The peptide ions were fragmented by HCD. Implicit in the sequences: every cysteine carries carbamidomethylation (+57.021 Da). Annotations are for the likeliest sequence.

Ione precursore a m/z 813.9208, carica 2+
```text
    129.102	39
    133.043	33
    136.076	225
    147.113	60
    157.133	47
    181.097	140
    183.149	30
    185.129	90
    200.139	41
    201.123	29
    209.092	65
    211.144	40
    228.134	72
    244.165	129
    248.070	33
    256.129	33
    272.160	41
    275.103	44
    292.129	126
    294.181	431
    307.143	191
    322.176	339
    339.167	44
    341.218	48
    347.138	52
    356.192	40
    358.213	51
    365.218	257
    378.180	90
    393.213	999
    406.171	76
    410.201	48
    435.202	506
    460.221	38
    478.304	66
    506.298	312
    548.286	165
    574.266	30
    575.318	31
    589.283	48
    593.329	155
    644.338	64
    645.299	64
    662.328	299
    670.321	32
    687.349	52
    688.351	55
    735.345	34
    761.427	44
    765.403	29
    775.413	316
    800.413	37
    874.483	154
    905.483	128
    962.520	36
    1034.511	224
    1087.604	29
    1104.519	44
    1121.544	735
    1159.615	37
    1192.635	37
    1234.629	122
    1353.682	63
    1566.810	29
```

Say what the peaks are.
b4 393.21
y10 1121.54
y4 435.20
a3 294.18
b3 322.18
y7 775.41
b5 506.30
y6 662.33
a4 365.22
y9 1034.51
y2 307.14
y5 548.29
b6 593.33
y8 874.48
a2 181.10
y11 1234.63
y3 378.18
int. IA 185.13
int. LN 228.13
a5 478.30
b2 209.09
y6-NH3 645.30
y1 147.11
int. SCV 347.14
int. LNI 341.22
int. IA-CO 157.13
y10-NH3 1104.52
int. ALS 272.16
int. LN-CO 200.14
int. PI 211.14
int. NIGA 356.19
y1-H2O 129.10
int. LSCV 460.22
b11 1192.64
b7-H2O 735.35
immonium C(cam) 133.04
int. SC 248.07
b6-H2O 575.32
int. PI-CO 183.15
int. LS 201.12

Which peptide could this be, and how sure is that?
(pyro)-QPIALSCVLNIGACK
Est. probability: 99%